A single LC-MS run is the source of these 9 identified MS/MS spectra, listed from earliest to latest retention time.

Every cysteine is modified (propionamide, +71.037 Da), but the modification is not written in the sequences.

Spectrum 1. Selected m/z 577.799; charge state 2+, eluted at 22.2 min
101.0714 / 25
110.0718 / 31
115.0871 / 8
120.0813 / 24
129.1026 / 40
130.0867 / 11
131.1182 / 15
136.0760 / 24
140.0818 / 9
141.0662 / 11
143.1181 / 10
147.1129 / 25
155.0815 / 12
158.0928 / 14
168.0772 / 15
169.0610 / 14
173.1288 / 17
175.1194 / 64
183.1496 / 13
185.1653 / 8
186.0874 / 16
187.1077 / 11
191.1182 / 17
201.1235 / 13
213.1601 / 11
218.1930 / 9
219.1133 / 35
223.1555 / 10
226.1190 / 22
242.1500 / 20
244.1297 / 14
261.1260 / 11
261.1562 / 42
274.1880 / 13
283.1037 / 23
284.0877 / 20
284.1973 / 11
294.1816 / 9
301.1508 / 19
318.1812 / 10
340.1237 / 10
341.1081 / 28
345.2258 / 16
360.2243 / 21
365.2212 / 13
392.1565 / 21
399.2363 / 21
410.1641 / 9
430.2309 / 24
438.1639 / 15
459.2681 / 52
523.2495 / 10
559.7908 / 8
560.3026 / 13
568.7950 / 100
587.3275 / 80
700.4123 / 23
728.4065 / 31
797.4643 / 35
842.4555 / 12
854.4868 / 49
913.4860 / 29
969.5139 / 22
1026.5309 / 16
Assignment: QGDGPLQNAVR, probability 99%
Bond coverage: 10 of 10
Ions assigned:
175.1194: y1
274.1880: y2
345.2258: y3
459.2681: y4
587.3275: y5
700.4123: y6
797.4643: y7
399.2363: y7 2+
854.4868: y8
969.5139: y9
1026.5309: y10
186.0874: b2
168.0772: b2-H2O
169.0610: b2-NH3
283.1037: b3-H2O
284.0877: b3-NH3
340.1237: b4-H2O
341.1081: b4-NH3
438.1639: b5-NH3
101.0714: a1
158.0928: a2
568.7950: parent-H2O 2+
155.0815: int(GP)
242.1500: int(LQ)

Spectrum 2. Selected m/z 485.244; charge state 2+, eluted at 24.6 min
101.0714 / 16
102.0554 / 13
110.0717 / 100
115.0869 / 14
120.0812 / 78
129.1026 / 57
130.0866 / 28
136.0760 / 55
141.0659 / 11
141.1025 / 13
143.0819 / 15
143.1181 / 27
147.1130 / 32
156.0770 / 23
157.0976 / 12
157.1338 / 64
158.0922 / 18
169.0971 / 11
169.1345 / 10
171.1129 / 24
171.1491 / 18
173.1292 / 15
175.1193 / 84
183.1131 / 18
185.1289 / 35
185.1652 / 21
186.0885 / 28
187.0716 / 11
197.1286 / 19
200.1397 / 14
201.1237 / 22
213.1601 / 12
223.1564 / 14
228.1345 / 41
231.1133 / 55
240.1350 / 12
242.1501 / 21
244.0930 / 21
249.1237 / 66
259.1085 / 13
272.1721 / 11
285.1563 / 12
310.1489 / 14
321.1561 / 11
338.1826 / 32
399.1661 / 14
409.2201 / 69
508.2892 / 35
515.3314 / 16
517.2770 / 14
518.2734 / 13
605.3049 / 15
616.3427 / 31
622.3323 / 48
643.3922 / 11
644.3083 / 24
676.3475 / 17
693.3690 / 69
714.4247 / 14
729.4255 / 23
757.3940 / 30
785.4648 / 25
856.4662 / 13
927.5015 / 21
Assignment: EFANVAYR, probability 99%
Bond coverage: 6 of 7
Ions assigned:
175.1193: y1
338.1826: y2
409.2201: y3
508.2892: y4
622.3323: y5
693.3690: y6
158.0922: y1-NH3
321.1561: y2-NH3
605.3049: y5-NH3
676.3475: y6-NH3
259.1085: b2-H2O
102.0554: a1
249.1237: a2
285.1563: int(ANV)
120.0812: immonium F
136.0760: immonium Y
Probably mixed in: LADAGVAVISSTHGR, 3+, precursor 485.26. Ions: b2 185.1289, y6 644.3083, y7 757.3940, y8 856.4662, y9 927.5015

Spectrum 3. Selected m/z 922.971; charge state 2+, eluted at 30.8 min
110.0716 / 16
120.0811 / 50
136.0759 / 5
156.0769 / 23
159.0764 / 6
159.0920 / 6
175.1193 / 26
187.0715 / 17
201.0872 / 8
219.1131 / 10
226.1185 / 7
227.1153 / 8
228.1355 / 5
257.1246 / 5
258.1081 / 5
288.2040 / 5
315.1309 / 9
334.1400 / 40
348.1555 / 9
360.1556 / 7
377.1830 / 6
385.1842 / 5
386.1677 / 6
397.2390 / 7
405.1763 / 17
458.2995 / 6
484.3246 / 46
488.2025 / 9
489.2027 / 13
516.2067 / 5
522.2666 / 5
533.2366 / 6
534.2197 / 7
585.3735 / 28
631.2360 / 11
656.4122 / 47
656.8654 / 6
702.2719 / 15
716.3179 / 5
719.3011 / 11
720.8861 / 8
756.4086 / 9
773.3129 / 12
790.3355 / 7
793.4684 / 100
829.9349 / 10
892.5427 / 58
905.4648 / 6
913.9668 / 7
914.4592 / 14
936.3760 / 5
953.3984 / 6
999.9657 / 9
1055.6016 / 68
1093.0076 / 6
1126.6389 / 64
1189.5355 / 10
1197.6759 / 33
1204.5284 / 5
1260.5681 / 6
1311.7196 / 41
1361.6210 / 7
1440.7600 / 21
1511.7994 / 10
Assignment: GEFAENAAYVHATPVIR, probability 99%
Bond coverage: 14 of 16
Ions assigned:
175.1193: y1
288.2040: y2
484.3246: y4
585.3735: y5
656.4122: y6
793.4684: y7
892.5427: y8
1055.6016: y9
1126.6389: y10
1197.6759: y11
1311.7196: y12
1440.7600: y13
720.8861: y13 2+
1511.7994: y14
756.4086: y14 2+
829.9349: y15 2+
187.0715: b2
334.1400: b3
405.1763: b4
534.2197: b5
719.3011: b7
790.3355: b8
953.3984: b9
1189.5355: b11
1260.5681: b12
1361.6210: b13
516.2067: b5-H2O
631.2360: b6-NH3
702.2719: b7-NH3
773.3129: b8-NH3
936.3760: b9-NH3
159.0764: a2
377.1830: a4
913.9668: parent-H2O 2+
914.4592: parent-NH3 2+
201.0872: int(AE)
219.1131: int(FA)
257.1246: int(NAA)
315.1309: int(AEN)
348.1555: int(EFA)
386.1677: int(AENA)
110.0716: immonium H
120.0811: immonium F
136.0759: immonium Y

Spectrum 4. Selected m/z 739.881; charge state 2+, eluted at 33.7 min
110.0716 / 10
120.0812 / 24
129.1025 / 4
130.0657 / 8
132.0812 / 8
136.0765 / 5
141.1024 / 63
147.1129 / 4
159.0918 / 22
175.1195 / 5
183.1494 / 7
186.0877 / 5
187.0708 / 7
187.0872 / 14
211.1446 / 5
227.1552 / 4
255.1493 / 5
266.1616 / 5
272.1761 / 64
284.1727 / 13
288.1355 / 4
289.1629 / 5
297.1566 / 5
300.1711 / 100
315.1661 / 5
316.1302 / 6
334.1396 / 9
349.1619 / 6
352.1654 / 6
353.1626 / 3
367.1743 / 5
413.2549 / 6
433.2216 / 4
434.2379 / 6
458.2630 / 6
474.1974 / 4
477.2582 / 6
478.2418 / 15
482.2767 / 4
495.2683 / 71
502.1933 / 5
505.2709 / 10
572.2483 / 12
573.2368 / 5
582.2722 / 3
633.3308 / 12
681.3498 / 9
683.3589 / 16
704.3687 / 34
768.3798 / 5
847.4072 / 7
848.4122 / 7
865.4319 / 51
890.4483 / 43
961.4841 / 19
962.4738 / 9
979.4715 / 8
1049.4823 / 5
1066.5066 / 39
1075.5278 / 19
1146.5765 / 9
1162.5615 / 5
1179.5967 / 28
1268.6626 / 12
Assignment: IWISNPSWPNHK, probability 99%
Bond coverage: 9 of 11
Ions assigned:
147.1129: y1
284.1727: y2
495.2683: y4
681.3498: y5
768.3798: y6
865.4319: y7
433.2216: y7 2+
979.4715: y8
1066.5066: y9
1179.5967: y10
300.1711: b2
413.2549: b3
129.1025: y1-H2O
266.1616: y2-H2O
477.2582: y4-H2O
478.2418: y4-NH3
848.4122: y7-NH3
1049.4823: y9-NH3
1162.5615: y10-NH3
482.2767: b4-H2O
272.1761: a2
297.1566: int(ISN-H2O)
315.1661: int(ISN)
349.1619: int(PNH)
582.2722: int(PSWPN)
110.0716: immonium H
159.0918: immonium W
Probably mixed in: EGFANAWAQAGTTR, 2+, precursor 740.35. Ions: y1 175.1195, b2 187.0708, b3 334.1396, y4 434.2379, y5 505.2709, y6 633.3308, y7 704.3687, y8 890.4483, y9 961.4841, y10 1075.5278

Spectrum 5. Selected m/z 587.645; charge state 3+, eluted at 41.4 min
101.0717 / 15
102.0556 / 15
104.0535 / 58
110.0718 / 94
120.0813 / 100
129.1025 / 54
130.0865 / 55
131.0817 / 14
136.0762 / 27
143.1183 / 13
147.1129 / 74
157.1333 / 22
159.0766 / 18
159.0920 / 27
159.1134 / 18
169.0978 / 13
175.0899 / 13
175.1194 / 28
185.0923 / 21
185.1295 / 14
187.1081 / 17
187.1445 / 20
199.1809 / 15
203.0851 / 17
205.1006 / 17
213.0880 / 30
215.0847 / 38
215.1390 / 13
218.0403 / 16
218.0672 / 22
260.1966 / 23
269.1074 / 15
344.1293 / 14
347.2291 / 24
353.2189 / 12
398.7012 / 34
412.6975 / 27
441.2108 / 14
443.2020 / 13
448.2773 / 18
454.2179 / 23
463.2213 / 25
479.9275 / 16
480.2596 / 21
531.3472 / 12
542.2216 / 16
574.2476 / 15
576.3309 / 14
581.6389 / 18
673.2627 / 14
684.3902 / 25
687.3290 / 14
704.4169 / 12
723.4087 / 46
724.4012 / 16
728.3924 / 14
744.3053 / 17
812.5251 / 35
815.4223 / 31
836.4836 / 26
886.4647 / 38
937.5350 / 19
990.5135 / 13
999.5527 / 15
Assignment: TGFHMLHTLFQTSLK, probability 99%
Bond coverage: 13 of 14
Ions assigned:
147.1129: y1
260.1966: y2
347.2291: y3
448.2773: y4
576.3309: y5
723.4087: y6
836.4836: y7
937.5350: y8
728.3924: y12 2+
159.0766: b2
443.2020: b4
574.2476: b5
687.3290: b6
412.6975: b7 2+
463.2213: b8 2+
129.1025: y1-H2O
130.0865: y1-NH3
454.2179: b8-H2O 2+
131.0817: a2
581.6389: parent-H2O 3+
187.1445: int(TL-CO)
215.1390: int(TL)
269.1074: int(HM)
101.0717: immonium Q
104.0535: immonium M
110.0718: immonium H
120.0813: immonium F
Probably mixed in: QGTDSAMALAMGHVMLK, 3+, precursor 587.62. Ions: y6 684.3902, y7 815.4223, y8 886.4647, y9 999.5527

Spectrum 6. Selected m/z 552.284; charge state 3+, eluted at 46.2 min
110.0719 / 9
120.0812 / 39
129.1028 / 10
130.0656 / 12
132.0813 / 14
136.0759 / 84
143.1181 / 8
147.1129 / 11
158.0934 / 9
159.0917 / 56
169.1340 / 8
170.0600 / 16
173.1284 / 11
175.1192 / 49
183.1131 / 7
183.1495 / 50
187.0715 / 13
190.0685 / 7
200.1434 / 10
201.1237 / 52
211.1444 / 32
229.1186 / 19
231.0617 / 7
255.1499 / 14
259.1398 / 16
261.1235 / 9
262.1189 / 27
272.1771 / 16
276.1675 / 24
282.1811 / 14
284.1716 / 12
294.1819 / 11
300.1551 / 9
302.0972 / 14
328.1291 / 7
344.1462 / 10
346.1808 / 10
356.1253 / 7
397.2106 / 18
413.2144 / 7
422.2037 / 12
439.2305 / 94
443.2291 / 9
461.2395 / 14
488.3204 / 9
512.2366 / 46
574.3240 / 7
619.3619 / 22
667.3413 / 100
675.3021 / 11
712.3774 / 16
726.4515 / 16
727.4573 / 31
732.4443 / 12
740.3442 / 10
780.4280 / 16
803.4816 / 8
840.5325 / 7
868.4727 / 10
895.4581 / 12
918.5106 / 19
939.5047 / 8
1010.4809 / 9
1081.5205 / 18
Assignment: LSYPIADDLDIYTR, probability 99%
Bond coverage: 10 of 13
Ions assigned:
175.1192: y1
276.1675: y2
439.2305: y3
667.3413: y5
780.4280: y6
895.4581: y7
1010.4809: y8
1081.5205: y9
201.1237: b2
461.2395: b4
574.3240: b5
158.0934: y1-NH3
259.1398: y2-NH3
422.2037: y3-NH3
183.1131: b2-H2O
346.1808: b3-H2O
443.2291: b4-H2O
173.1284: a2
183.1495: int(PI-CO)
187.0715: int(AD)
211.1444: int(PI)
229.1186: int(DL)
231.0617: int(DD)
261.1235: int(YP)
282.1811: int(PIA)
300.1551: int(IAD)
302.0972: int(ADD)
344.1462: int(DDL)
397.2106: int(PIAD)
512.2366: int(PIADD)
136.0759: immonium Y

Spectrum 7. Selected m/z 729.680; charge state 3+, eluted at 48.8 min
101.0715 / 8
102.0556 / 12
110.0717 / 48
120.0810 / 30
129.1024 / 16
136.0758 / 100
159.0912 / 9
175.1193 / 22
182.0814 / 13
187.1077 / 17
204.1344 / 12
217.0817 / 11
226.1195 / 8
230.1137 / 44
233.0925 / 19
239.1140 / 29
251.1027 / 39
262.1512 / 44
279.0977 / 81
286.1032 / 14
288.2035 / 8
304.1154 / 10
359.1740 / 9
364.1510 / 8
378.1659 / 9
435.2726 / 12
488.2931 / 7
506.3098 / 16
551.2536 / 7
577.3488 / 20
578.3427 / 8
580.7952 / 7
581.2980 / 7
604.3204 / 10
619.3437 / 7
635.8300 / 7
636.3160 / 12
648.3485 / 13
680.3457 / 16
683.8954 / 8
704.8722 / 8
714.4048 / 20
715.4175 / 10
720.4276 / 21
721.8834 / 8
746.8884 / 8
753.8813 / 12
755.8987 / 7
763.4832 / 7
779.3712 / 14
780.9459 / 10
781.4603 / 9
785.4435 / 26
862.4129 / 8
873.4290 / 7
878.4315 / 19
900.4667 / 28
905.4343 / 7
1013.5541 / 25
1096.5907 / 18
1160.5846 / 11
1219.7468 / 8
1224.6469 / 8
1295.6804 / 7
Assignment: YDVSSEFAQM(ox)LDAHAAFLR, probability 99%
Bond coverage: 14 of 18
Ions assigned:
175.1193: y1
288.2035: y2
435.2726: y3
506.3098: y4
577.3488: y5
714.4048: y6
785.4435: y7
900.4667: y8
1013.5541: y9
1160.5846: y10
580.7952: y10 2+
680.3457: y12 2+
753.8813: y13 2+
905.4343: y16 2+
279.0977: b2
378.1659: b3
1096.5907: y10-CH4SO
1224.6469: y11-CH4SO
636.3160: y11-NH3 2+
1295.6804: y12-CH4SO
648.3485: y12-CH4SO 2+
721.8834: y13-CH4SO 2+
873.4290: y16-CH4SO 2+
251.1027: a2
187.1077: int(VS)
217.0817: int(SE)
286.1032: int(SSE-H2O)
304.1154: int(SSE)
364.1510: int(SEF)
101.0715: immonium Q
102.0556: immonium E
110.0717: immonium H
120.0810: immonium F
136.0758: immonium Y
581.2980: y10 2+ iso1

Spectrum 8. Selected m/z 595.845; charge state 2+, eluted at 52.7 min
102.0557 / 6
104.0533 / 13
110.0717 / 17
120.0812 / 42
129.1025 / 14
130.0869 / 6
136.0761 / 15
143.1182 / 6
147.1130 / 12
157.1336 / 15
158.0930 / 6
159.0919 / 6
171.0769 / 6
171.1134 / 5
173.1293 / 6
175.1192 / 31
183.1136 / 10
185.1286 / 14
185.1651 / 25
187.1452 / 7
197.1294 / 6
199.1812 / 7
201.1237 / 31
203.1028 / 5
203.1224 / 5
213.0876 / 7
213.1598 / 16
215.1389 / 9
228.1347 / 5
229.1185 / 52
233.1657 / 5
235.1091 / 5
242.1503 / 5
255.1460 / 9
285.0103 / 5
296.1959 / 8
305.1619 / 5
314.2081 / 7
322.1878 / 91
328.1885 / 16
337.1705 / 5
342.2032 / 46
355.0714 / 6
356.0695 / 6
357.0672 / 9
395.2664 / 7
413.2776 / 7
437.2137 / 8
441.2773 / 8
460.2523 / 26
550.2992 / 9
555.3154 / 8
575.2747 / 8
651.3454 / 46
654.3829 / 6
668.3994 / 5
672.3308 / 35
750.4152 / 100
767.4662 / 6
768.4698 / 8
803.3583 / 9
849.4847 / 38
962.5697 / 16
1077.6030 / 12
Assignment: LDLVVTLDFR, probability 99%
Bond coverage: 9 of 9
Ions assigned:
175.1192: y1
322.1878: y2
437.2137: y3
550.2992: y4
651.3454: y5
750.4152: y6
849.4847: y7
962.5697: y8
1077.6030: y9
229.1185: b2
342.2032: b3
158.0930: y1-NH3
305.1619: y2-NH3
201.1237: a2
314.2081: a3
185.1651: int(LV-CO)
187.1452: int(TL-CO)
197.1294: int(TL-H2O)
213.1598: int(LV)
215.1389: int(TL)
328.1885: int(DLV)
413.2776: int(LVVT)
120.0812: immonium F

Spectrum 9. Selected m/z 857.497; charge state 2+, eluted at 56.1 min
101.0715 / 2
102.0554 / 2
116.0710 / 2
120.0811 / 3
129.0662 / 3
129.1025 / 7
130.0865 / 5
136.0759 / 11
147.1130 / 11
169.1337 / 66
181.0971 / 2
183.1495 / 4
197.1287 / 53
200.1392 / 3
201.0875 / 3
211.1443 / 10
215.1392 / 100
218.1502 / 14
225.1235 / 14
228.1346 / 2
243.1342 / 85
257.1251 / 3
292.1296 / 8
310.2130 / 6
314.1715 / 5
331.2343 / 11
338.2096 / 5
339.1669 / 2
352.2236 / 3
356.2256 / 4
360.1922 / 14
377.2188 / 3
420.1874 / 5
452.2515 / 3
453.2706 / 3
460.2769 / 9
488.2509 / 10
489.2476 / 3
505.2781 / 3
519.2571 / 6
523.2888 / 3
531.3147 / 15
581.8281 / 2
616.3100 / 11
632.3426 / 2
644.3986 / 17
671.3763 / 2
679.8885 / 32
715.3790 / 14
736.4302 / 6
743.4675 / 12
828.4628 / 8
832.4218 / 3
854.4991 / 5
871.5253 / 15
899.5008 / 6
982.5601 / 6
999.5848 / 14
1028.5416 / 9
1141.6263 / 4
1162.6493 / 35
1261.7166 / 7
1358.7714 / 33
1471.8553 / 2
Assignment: EILPVYQQVLAELAK, probability 99%
Bond coverage: 13 of 14
Ions assigned:
147.1130: y1
218.1502: y2
331.2343: y3
460.2769: y4
531.3147: y5
644.3986: y6
743.4675: y7
871.5253: y8
999.5848: y9
1162.6493: y10
581.8281: y10 2+
1261.7166: y11
1358.7714: y12
679.8885: y12 2+
1471.8553: y13
736.4302: y13 2+
243.1342: b2
453.2706: b4
129.1025: y1-H2O
130.0865: y1-NH3
200.1392: y2-H2O
854.4991: y8-NH3
982.5601: y9-NH3
671.3763: y12-NH3 2+
225.1235: b2-H2O
338.2096: b3-H2O
102.0554: a1
215.1392: a2
169.1337: int(PV-CO)
183.1495: int(LP-CO)
197.1287: int(PV)
201.0875: int(AE)
211.1443: int(LP)
228.1346: int(QV)
257.1251: int(QQ)
292.1296: int(YQ)
310.2130: int(LPV)
314.1715: int(LAE)
360.1922: int(PVY)
420.1874: int(YQQ)
488.2509: int(PVYQ)
519.2571: int(VYQQ)
616.3100: int(PVYQQ)
715.3790: int(PVYQQV)
101.0715: immonium Q
136.0759: immonium Y

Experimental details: Digestion protease: trypsin. The measurements were made on Q Exactive.